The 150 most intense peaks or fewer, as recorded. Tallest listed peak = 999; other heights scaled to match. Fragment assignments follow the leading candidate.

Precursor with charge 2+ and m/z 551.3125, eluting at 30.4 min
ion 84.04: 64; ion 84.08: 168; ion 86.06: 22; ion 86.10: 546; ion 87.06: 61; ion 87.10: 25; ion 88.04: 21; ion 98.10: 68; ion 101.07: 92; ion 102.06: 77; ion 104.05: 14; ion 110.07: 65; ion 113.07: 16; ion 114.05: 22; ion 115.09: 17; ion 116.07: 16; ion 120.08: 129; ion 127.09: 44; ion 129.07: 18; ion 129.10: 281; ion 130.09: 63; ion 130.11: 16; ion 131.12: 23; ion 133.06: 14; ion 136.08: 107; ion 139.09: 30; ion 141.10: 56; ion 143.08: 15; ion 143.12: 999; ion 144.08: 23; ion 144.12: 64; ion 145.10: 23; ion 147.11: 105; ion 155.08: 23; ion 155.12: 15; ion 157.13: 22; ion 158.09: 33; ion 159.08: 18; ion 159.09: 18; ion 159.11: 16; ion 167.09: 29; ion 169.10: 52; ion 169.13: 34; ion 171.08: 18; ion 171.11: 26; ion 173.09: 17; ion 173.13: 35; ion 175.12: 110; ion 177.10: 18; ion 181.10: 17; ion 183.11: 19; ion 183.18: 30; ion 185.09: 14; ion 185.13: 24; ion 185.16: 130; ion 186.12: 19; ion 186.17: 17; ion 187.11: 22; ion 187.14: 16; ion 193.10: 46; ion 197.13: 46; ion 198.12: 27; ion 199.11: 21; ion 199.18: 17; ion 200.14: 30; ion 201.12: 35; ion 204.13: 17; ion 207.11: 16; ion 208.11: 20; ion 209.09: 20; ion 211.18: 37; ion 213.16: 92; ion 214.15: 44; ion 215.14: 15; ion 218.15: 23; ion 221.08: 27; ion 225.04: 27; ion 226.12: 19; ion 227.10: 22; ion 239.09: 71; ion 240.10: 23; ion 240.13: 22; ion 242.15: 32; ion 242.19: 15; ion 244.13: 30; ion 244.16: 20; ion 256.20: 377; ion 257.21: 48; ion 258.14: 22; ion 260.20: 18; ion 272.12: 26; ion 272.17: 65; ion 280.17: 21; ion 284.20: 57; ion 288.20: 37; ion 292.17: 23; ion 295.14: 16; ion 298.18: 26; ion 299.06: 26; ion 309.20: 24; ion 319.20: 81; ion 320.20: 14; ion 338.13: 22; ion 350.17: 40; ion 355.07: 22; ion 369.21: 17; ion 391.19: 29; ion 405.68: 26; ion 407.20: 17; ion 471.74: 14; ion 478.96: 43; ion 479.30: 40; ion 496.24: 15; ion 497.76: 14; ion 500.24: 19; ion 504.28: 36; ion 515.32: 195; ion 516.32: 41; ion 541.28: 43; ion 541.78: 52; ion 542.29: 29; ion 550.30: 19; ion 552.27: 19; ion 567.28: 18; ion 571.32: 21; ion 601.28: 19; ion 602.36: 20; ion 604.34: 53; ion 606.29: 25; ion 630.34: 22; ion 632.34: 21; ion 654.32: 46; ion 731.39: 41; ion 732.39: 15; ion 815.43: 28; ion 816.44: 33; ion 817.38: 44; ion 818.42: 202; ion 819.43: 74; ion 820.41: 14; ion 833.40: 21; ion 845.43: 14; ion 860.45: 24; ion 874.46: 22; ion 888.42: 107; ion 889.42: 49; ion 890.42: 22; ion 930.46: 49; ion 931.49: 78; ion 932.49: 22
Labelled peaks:
- y1, 147.11
- y2, 218.15
- y3, 319.20
- y5, 515.32
- y6, 630.34
- y7, 731.39
- y8, 818.42
- b1, 171.11
- b2, 284.20
- y1-H2O, 129.10
- y1-NH3, 130.09
- y2-H2O, 200.14
- y2-NH3, 201.12
- a1, 143.12
- a2, 256.20
- internal TA-CO, 145.10
- internal TA-H2O, 155.08
- internal PV-CO, 169.13
- internal TA, 173.09
- internal PV, 197.13
- internal PVT-H2O, 280.17
- internal PVT, 298.18
- internal PVTA, 369.21
- K-NH3 immonium, 84.08
- L/I immonium, 86.10
- D immonium, 88.04
- L/I immonium iso1, 87.10
- y1-H2O iso1, 130.11
- a1 iso1, 144.12
- a2 iso1, 257.21
- y3 iso1, 320.20
- y5 iso1, 516.32
- y7 iso1, 732.39
- y8 iso1, 819.43
Top candidate: (+57.02)-LLSTDPVTAK (90%)
PTMs: carbamidomethylation on the N-terminus | Theoretical neutral mass: 1100.6077 Da | Intensity explained: 49% | Bonds covered: 8 of 9 | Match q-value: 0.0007 | Residues whose order the peaks leave open: P6-V7

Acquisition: Sample conditions: material: lung. The enzyme used for digestion was trypsin. The fragments were produced by HCD.